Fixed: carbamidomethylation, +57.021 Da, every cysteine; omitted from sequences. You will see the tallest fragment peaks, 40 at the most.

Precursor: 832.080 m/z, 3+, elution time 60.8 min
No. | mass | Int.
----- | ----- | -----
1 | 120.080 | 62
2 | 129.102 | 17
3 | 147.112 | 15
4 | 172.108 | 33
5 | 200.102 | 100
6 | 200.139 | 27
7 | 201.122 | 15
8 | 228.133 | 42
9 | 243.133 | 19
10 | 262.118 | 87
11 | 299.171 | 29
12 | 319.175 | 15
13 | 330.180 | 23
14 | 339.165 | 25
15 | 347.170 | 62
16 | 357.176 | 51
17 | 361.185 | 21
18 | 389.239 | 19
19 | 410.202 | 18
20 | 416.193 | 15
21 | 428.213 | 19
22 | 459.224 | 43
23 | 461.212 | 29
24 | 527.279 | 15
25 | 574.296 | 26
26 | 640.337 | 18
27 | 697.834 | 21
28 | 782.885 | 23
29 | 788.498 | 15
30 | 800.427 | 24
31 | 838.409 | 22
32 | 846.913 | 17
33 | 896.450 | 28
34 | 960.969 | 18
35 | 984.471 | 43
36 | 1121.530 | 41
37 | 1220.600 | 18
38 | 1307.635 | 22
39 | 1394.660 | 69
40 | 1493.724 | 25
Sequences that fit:
1. (+43.01)-GVFNIEVQAVSSVHTQDNHLEK 0.99
Calculated monoisotopic mass: 2493.2248 Da
Explained intensity: 86%
Backbone bonds with an ion: 16 of 21
Protein's organism: Homo sapiens
Measured neutral mass: 2493.218 Da
Residues the ladder does not order: G1-V2, T15-D17, N18-H19, L20-E21
Annotated peaks: {"120.080": "imm(F)", "129.102": "y1-H2O", "147.112": "y1", "172.108": "a2", "200.102": "b2", "200.139": "internal-NI-CO", "228.133": "internal-NI", "243.133": "internal-IE", "262.118": "internal-FN", "299.171": "internal-VQA", "319.175": "a3", "339.165": "internal-NIE-H2O", "347.170": "b3", "357.176": "internal-NIE", "361.185": "internal-VFN", "389.239": "y3", "428.213": "internal-EVQA", "461.212": "b4", "574.296": "b5", "640.337": "y5", "697.834": "y12^2", "782.885": "y14^2", "838.409": "y15-NH3^2", "846.913": "y15^2", "896.450": "y16^2", "960.969": "y17^2", "984.471": "y8", "1121.530": "y9", "1220.600": "y10", "1307.635": "y11", "1394.660": "y12", "1493.724": "y13"}

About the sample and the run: The analysed material came from Homo sapiens. Sample details: clinical group: histologically normal; time: adult; material: CD4+ T cells; extract: basic reversed-phase peptide fractionation; method: basic reversed-phase fractionation, LTQ Orbitrap Elite; fraction: 24. Enzyme: trypsin. Dissociation method: HCD.